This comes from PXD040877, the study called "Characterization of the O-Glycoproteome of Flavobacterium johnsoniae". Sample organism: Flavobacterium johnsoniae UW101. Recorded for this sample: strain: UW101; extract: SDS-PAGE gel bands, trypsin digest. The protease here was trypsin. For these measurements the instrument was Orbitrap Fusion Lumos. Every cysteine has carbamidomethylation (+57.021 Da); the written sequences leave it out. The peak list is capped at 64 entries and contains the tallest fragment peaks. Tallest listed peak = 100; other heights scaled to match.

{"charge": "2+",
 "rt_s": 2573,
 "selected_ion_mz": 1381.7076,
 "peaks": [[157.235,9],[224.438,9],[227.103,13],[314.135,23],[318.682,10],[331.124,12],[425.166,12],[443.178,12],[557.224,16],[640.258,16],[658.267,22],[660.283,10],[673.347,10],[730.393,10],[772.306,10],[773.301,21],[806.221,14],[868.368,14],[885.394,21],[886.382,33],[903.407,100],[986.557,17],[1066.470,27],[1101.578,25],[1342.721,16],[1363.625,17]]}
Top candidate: LLTSSIDKQDIQIQLYPESENTNL
Chance of being right: 0.90
Chemical formula: C120H196N30O44; Theoretical neutral mass: 2761.4022 Da; Precursor error: -0.6 ppm; Bond coverage: 6 of 23; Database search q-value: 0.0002; Observed mass: 2761.401 Da; Residues the ladder does not order: L1-D7, K8-Q9, I11-Q12, I13-L15, P17-L24
Peaks accounted for:
227.10 int PE
314.14 int PES
331.12 int SEN
443.18 int PESE
557.22 int PESEN
658.27 int PESENT
660.28 y6-17
730.39 b7
885.39 y8-18
886.38 y8-17
903.41 y8
986.56 b9
1066.47 y9
1101.58 b10
1342.72 b12